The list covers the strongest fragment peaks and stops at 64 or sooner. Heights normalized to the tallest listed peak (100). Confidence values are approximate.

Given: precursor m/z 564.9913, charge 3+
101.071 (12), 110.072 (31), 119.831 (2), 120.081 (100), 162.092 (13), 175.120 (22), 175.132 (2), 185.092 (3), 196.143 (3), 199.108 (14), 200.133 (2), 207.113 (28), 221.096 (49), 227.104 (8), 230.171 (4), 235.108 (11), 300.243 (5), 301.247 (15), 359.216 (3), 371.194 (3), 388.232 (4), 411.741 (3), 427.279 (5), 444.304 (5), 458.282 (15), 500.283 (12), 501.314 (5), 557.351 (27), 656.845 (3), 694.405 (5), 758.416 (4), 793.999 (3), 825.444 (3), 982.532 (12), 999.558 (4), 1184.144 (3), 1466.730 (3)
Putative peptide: [TMT6plex]-EVVHQLQEIAAAR
Certainty: very strong, 99%
Precursor error: -0.1 ppm | Bond coverage: 9 of 12 | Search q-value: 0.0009 | Observed mass: 1691.952 Da | Peptide ends: one end was not made by the enzyme
Fragment assignments: 175.120 (y1); 388.232 (y4); 501.314 (y5); 758.416 (y7); 999.558 (y9); 500.283 (y9^2); 359.216 (b1); 458.282 (b2); 557.351 (b3); 694.405 (b4); 411.741 (b5^2); 371.194 (y7-17^2); 982.532 (y9-17); 101.071 (Q immonium); 110.072 (H immonium); 230.171 (whole tag)

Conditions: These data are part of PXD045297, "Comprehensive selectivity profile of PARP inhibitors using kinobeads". This sample is of Homo sapiens origin. Experimental condition: material: lysate mix of HEK293, K-562, HepG2 cells and placenta; method: kinobeads pull-down, TMT labelled. The proteins underwent trypsin digestion.